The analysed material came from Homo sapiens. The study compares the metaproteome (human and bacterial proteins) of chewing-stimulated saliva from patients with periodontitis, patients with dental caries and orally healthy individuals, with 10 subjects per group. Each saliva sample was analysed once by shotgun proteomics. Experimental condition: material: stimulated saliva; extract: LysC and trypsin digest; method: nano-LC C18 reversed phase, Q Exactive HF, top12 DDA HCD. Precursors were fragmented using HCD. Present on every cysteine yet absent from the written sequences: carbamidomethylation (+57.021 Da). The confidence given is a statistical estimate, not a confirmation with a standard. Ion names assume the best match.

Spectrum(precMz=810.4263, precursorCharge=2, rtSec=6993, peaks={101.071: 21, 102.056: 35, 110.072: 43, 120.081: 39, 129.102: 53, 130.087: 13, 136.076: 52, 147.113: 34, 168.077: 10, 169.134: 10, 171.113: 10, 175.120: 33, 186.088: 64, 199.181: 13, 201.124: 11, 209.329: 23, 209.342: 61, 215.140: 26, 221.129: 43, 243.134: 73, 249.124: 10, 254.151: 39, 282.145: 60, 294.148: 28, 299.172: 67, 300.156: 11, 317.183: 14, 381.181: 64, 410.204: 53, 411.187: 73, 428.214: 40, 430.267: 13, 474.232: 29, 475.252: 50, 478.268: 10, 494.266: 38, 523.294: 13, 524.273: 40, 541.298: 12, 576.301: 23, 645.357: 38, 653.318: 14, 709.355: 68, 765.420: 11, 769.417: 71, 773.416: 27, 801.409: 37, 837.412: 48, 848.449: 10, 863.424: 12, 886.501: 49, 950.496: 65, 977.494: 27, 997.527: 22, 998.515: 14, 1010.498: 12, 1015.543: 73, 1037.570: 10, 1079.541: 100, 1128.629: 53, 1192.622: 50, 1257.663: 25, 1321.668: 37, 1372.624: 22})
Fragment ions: a1 (101.071), imm(E) (102.056), y1-H2O (129.102), y1-NH3 (130.087), y1 (147.113), b2-H2O (168.077), internal-GL (171.113), b2 (186.088), internal-LS (201.124), internal-LE-CO (215.140), internal-LE (243.134), b3-NH3 (282.145), y2 (294.148), b3 (299.172), internal-GLE (300.156), y3-CH4SO (317.183), y3 (381.181), b4-H2O (410.204), b4-NH3 (411.187), b4 (428.214), y4-CH4SO (430.267), y4 (494.266), b5-NH3 (524.273), b5 (541.298), y6-CH4SO (645.357), b6-NH3 (653.318), y6 (709.355), b7-H2O (765.420), y7-CH4SO (773.416), parent-H2O++ (801.409), y7 (837.412), y8-CH4SO (886.501), y8 (950.496), b9 (998.515), y9-CH4SO (1015.543), y9 (1079.541), y10-CH4SO (1128.629), y10 (1192.622), y11-CH4SO (1257.663), y11 (1321.668)
Candidate peptides:
#1 QGLEIELQSQLSM[Oxidation]K | strong
Molecular formula: C68H118N18O25S; Calculated mass: 1618.8236 Da; Cleavages seen: 12 of 13; Neutral mass: 1618.838 Da; Stretches of unproven order: Q1-G2